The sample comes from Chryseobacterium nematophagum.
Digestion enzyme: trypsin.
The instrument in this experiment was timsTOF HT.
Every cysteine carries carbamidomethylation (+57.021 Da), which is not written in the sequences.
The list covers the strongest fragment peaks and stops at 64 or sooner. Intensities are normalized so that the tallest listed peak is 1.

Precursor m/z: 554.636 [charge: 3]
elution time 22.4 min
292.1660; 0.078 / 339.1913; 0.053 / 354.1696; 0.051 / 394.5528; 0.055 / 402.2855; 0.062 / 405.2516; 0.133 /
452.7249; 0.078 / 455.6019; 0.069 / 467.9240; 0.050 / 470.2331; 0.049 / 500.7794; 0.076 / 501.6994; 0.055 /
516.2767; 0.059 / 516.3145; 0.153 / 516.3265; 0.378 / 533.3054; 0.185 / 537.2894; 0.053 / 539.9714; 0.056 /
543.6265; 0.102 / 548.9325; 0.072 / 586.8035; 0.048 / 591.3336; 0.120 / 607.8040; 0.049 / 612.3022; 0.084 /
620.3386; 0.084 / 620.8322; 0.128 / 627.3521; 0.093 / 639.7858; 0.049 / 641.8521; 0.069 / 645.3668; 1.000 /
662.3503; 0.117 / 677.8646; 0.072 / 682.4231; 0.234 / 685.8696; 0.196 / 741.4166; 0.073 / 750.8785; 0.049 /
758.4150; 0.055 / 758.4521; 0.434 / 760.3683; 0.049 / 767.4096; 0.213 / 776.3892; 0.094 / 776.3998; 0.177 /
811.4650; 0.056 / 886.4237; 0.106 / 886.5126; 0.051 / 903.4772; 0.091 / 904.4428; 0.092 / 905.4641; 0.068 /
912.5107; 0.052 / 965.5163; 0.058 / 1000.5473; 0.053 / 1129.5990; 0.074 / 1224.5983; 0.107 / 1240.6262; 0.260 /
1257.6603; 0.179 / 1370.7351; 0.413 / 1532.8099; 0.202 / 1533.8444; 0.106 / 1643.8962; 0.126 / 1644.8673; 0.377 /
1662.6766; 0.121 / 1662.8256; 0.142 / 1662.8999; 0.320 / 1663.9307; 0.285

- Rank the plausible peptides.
  KYIQENQLENVKR
Confidence: 99%

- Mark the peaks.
  402.2855 (y3), 516.3265 (y4), 645.3668 (y5), 758.4521 (y6), 886.5126 (y7), 1000.5473 (y8), 500.7794 (y8²⁺), 1129.5990 (y9), 1257.6603 (y10), 1370.7351 (y11), 685.8696 (y11²⁺), 767.4096 (y12²⁺), 292.1660 (b2), 405.2516 (b3), 533.3054 (b4), 662.3503 (b5), 776.3892 (b6), 904.4428 (b7), 452.7249 (b7²⁺), 627.3521 (y5-H2O), 741.4166 (y6-NH3), 1240.6262 (y10-NH3), 516.2767 (b4-NH3)

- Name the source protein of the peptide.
  Glucokinase (D1631_13645, A0A3M7TL01), residues 68 to 80 (other genes whose proteins hold it: 1).

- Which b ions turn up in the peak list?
  b2, b3, b4, b5, b6 and b7.